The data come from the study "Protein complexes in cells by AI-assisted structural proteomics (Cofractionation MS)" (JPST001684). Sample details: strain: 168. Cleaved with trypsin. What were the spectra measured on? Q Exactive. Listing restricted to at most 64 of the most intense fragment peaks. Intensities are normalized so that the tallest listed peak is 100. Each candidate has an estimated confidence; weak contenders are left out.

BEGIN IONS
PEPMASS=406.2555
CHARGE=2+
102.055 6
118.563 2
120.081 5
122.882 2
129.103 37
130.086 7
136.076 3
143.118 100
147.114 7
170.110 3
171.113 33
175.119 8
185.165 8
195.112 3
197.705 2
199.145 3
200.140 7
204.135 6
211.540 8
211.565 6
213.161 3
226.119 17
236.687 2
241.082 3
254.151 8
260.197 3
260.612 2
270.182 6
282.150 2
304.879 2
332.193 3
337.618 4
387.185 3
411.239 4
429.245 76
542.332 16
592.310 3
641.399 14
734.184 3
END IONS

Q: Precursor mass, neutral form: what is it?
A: Result 810.496 Da; calc: (m/z − 1.00728) × 2.

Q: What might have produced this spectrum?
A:
* AVVLPQGK, probability 0.99

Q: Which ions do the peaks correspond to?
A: 129.103 is y1-H2O, 130.086 is y1-NH3, 143.118 is a2, 147.114 is y1, 171.113 is b2, 185.165 is int. VL-CO, 199.145 is int. VV, 204.135 is y2, 213.161 is int. VL, 226.119 is int. PQ, 270.182 is b3, 332.193 is y3, 411.239 is y4-H2O, 429.245 is y4, 542.332 is y5, 641.399 is y6